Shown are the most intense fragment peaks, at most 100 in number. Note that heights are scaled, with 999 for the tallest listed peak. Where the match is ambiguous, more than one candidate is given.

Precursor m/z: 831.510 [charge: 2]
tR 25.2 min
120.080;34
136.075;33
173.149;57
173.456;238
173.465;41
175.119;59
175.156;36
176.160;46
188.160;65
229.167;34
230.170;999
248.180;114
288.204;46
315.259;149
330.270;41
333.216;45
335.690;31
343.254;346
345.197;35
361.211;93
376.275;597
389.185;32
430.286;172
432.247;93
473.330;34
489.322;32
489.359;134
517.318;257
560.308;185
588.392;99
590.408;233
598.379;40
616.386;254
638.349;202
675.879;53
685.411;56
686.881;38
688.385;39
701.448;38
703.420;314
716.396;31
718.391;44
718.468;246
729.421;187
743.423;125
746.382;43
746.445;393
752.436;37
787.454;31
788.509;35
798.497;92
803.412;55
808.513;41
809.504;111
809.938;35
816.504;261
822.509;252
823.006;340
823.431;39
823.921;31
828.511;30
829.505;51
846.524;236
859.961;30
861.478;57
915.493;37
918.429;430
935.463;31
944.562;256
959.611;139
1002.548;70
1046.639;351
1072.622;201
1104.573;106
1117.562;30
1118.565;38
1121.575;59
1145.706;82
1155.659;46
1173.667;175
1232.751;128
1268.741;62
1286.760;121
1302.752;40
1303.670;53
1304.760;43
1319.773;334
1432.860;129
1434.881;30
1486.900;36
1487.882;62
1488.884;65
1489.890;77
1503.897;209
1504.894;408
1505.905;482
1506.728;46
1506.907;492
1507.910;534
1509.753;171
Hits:
* [+229.1629]-LSSVSLQQTIK[+229.1629] (confidence 99%)
Modified residues: a TMT 6/10/11-plex tag on the N-terminus and a TMT 6/10/11-plex tag on K11; Elemental formula: C68[13C]8H134N16[15N]2O22; Monoisotopic mass: 1661.0129 Da; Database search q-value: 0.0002; Protein: Spermatogenesis-associated protein 31H1 (SPATA31H1, Q68DN1)
Ion assignments:
376.28: y1
489.36: y2
590.41: y3
718.47: y4
846.52: y5
959.61: y6
1046.64: y7
1145.71: y8
1232.75: y9
1319.77: y10
343.25: b1
430.29: b2
517.32: b3
616.39: b4
703.42: b5
816.50: b6
944.56: b7
1072.62: b8
1173.67: b9
1286.76: b10
828.51: y5-H2O
829.51: y5-NH3
1302.75: y10-NH3
598.38: b4-H2O
685.41: b5-H2O
798.50: b6-H2O
1155.66: b9-H2O
1268.74: b10-H2O
315.26: a1
489.32: a3
588.39: a4
788.51: a6
822.51: precursor-H2O++
823.01: precursor-NH3++
230.17: cleaved tag

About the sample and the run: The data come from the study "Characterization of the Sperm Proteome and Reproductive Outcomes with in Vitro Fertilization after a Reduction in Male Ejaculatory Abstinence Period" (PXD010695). The biological source of the sample is Homo sapiens. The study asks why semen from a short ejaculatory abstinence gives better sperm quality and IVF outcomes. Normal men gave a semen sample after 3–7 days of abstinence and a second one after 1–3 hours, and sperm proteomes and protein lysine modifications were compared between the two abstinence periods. Proteins were cut into peptides with trypsin. Spectra were recorded on Orbitrap Fusion using HCD fragmentation.